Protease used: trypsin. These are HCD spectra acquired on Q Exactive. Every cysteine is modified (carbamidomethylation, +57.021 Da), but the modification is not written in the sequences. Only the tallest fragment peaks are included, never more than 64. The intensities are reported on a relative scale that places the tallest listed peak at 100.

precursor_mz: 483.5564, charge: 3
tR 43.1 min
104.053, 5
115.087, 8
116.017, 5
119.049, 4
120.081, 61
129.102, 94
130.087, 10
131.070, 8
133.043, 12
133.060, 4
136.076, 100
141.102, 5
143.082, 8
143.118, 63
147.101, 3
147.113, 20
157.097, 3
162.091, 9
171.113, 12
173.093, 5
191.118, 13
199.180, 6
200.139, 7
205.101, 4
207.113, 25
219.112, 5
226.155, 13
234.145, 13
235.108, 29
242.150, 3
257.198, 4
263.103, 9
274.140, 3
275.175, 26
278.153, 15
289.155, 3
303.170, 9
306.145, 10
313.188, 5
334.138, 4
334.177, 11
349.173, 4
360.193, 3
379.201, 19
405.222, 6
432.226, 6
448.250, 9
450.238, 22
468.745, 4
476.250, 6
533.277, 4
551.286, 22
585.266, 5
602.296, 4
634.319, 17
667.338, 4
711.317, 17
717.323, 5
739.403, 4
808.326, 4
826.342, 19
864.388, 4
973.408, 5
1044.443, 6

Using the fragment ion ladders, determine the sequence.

Precursor at m/z 483.5564 and 3+, hence neutral mass 1447.647 Da.

y fragments, read from the C-terminus, starting with one water and one proton (19.018):
y1 147.113: +128.095 = K
y2 278.153: +131.040 = M
y3 379.201: +101.048 = T
y4 450.238: +71.037 = A
y5 551.286: +101.048 = T
y6 711.317: +160.031 = C(+57.02)
y7 826.342: +115.025 = D
y8 973.408: +147.066 = F
y9 1044.443: +71.035 = A
The whole peptide (MH+) lies 404.21 above the last y ion, matching residues left unassigned

b fragments, read from the N-terminus, starting with one proton (1.007):
b2 171.113: +170.106 = possibly A + V, or G + L/I
b3 334.177: +163.064 = Y
b5 476.250: +142.073 = possibly A + A

The complement of y 1044.443 lies 71.04 from b 334.177: A

Partial sequence: [gap 170.106]YAAFDCTATMK.

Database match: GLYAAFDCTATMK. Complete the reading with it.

Gap 170.106 -> GL (170.106)
Calculated mass 1447.648 Da; observed 1447.647 Da.

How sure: high, 99%
Labelled peaks:
mz,ion
147.113,y1
278.153,y2
379.201,y3
450.238,y4
551.286,y5
711.317,y6
826.342,y7
973.408,y8
1044.443,y9
171.113,b2
334.177,b3
476.250,b5
129.102,y1-H2O
130.087,y1-NH3
432.226,y4-H2O
533.277,y5-H2O
808.326,y7-H2O
143.118,a2
115.087,int(AA-CO)
143.082,int(AA)
173.093,int(TA)
191.118,int(AF-CO)
207.113,int(YA-CO)
219.112,int(AF)
235.108,int(YA)
263.103,int(FD)
274.140,int(TAT)
306.145,int(YAA)
334.138,int(AFD)
104.053,immonium M
120.081,immonium F
133.043,immonium C(cam)
136.076,immonium Y